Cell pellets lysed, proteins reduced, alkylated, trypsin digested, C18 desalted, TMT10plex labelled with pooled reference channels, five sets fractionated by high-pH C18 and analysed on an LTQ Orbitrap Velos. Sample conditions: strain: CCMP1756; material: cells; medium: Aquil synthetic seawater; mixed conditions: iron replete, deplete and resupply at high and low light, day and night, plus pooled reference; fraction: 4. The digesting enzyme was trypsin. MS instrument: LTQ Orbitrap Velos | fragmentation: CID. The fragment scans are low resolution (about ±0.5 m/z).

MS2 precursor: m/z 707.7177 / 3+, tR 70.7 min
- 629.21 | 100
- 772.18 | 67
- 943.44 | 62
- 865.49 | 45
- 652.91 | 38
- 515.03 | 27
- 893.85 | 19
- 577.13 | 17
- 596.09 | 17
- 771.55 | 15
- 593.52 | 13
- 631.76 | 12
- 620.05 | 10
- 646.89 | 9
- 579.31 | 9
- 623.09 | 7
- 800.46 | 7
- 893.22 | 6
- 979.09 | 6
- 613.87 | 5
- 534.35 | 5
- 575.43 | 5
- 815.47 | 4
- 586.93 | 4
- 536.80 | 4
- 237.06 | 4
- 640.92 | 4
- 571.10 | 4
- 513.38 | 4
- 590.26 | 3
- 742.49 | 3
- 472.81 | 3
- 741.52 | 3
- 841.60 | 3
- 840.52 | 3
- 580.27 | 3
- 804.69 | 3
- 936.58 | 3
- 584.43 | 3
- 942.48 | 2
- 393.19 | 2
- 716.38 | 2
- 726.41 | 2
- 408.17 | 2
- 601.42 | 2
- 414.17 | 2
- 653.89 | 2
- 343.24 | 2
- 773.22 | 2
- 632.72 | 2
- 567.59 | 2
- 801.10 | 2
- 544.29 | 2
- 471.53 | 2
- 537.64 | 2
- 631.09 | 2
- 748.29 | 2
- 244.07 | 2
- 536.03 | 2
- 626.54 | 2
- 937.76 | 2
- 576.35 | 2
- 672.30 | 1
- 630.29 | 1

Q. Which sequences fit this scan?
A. (+229.16)-ANDWVEQLK(+229.16)GEGVAF, high, 99%

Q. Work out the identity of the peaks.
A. 237.06 y2, 393.19 y4, 536.80 b7(2+), 579.31 y6, 580.27 y6+i, 593.52 b8(2+), 716.38 b4, 772.18 b9(2+), 800.46 b10(2+), 815.47 b5, 893.85 b12(2+), 936.58 y7, 937.76 y7+i, 943.44 b13(2+)

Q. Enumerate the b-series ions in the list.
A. b4, b5, b7, b8, b9, b10, b12 and b13.